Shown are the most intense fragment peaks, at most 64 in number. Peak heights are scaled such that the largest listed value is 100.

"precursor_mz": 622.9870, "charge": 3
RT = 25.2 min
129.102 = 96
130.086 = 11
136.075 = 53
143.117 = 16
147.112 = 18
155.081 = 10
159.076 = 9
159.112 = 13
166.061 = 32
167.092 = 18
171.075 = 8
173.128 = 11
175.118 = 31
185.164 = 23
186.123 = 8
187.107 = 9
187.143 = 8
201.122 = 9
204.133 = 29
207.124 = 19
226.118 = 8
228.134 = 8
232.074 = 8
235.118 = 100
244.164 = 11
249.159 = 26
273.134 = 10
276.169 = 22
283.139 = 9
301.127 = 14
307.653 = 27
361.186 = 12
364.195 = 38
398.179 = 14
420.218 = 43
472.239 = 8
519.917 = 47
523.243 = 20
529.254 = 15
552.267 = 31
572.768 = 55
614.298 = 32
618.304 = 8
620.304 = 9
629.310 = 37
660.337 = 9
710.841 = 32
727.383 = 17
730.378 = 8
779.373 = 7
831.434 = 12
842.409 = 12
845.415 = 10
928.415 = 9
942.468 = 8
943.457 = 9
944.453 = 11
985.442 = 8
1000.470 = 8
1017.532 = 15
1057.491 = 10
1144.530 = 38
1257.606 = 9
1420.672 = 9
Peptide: LVPHYISGSADLH[+57.0215]GSTR, probability 75% or other, probability 25%
Precursor neutral mass: 1865.939 Da
Peak identities: 136.075 (immonium Y); 159.076 (int SA); 173.128 (int IS-CO); 175.118 (y1); 185.164 (a2); 201.122 (int IS); 207.124 (int PH-CO); 235.118 (int PH); 273.134 (int HY-CO); 276.169 (y2); 301.127 (int HY); 307.653 (y5^2); 364.195 (y6^2); 398.179 (int PHY); 420.218 (y4); 519.917 (y14^3); 529.254 (y10^2); 552.267 (y15^3); 572.768 (y11^2); 614.298 (y5); 620.304 (y12-H2O^2); 629.310 (y12^2); 710.841 (y13^2); 727.383 (y6); 779.373 (y14^2); 842.409 (y7); 1000.470 (y9); 1057.491 (y10); 1144.530 (y11); 1257.606 (y12); 1420.672 (y13)

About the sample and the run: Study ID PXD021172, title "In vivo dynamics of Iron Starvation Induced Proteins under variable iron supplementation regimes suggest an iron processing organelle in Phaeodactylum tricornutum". Sample species: Phaeodactylum tricornutum. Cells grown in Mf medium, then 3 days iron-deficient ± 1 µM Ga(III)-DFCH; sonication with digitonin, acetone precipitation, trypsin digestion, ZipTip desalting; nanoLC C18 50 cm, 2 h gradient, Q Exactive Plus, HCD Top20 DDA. The sample: material: cells. The sample was digested using trypsin. Instrument: Q Exactive Plus.